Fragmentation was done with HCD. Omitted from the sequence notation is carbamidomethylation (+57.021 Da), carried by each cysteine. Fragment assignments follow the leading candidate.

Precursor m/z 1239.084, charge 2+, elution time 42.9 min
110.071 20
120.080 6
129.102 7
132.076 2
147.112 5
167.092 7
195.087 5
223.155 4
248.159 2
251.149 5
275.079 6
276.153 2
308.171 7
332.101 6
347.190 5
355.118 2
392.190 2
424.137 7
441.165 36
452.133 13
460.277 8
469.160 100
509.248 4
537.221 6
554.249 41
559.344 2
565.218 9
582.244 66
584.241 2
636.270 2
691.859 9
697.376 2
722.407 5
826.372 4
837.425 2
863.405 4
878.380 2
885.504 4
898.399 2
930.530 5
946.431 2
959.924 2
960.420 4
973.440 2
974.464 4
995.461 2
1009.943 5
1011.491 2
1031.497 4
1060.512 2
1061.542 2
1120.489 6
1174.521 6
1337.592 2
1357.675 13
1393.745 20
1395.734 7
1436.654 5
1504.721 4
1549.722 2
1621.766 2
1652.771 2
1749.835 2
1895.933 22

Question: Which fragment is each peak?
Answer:
| m/z | ion |
|---|---|
| 147.112 | y1 +K |
| 276.153 | y2 +E |
| 347.190 | y3 +A |
| 460.277 | y4 +L |
| 559.344 | y5 +V |
| 722.407 | y6 +Y |
| 837.425 | y7 +D |
| 1031.497 | y9 +GH |
| 1357.675 | y12 +PTQ |
| 1504.721 | y13 +F |
| 1895.933 | y16 +PFF |
| 275.079 | b2 +NC |
| 332.101 | b3 +G |
| 469.160 | b4 +H |
| 582.244 | b5 +I |
| 826.372 | b7 +PF |
| 973.440 | b8 +F |
| 1120.489 | b9 +F |
| 878.380 | b15²⁺ |
| 959.924 | b16²⁺ +Y |
| 129.102 | y1-H2O |
| 452.133 | b4-NH3 |
| 565.218 | b5-NH3 |
| 441.165 | a4 |
| 554.249 | a5 |
| 167.092 | internal GH-CO |
| 195.087 | internal GH |
| 223.155 | internal HI-CO |
| 251.149 | internal HI |
| 308.171 | internal GHI |
| 355.118 | internal CGH |
| 636.270 | internal PTQGHD |
| 110.071 | immonium H |
| 120.080 | immonium F |

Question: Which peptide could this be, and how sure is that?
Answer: NCGHIPFFFPTQGHDYVLAEK
Confidence in the match: 0.99